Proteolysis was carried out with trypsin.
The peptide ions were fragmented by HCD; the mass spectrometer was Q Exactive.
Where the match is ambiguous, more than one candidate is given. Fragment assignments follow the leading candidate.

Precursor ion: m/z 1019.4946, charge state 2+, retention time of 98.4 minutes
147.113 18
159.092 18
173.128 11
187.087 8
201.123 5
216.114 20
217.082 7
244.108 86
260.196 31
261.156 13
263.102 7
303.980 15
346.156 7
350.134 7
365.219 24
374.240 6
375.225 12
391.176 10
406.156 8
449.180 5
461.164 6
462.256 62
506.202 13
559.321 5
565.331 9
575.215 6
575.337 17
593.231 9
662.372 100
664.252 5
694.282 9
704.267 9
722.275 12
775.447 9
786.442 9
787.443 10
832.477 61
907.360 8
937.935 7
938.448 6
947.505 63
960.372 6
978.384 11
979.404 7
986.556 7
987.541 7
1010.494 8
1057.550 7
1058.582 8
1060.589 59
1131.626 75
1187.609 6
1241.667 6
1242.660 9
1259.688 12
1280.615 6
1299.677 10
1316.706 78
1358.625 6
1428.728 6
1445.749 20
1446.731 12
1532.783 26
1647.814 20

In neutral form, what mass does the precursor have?
The neutral mass is 2036.975 Da, from (m/z − 1.00728) × 2.

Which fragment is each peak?
* 147.11 = y1
* 260.20 = y2
* 375.23 = y3
* 462.26 = y4
* 575.34 = y5
* 662.37 = y6
* 775.45 = y7
* 832.48 = y8
* 947.51 = y9
* 1060.59 = y10
* 1131.63 = y11
* 1259.69 = y12
* 1316.71 = y13
* 1445.75 = y14
* 1532.78 = y15
* 1647.81 = y16
* 244.11 = b2
* 391.18 = b3
* 506.20 = b4
* 593.23 = b5
* 722.28 = b6
* 907.36 = b8
* 978.38 = b9
* 1241.67 = y12-H2O
* 1242.66 = y12-NH3
* 1299.68 = y13-NH3
* 1428.73 = y14-NH3
* 704.27 = b6-H2O
* 216.11 = a2
* 694.28 = a6
* 1010.49 = precursor-H2O^2
* 173.13 = internal-IS-CO
* 201.12 = internal-IS
* 217.08 = internal-SE
* 263.10 = internal-FD
* 350.13 = internal-FDS
* 449.18 = internal-WFD
* 159.09 = imm(W)

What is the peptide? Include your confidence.
GWFDSEGQALDGISISDLK, probability 0.99

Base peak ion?
It is y6 at m/z 662.372: the last 6 residues (SISDLK), charge 1+.

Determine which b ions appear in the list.
b2, b3, b4, b5, b6, b8 and b9.

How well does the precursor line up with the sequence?
A theoretical m/z of 1019.4918 puts the error at +2.7 ppm.

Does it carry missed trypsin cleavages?
No.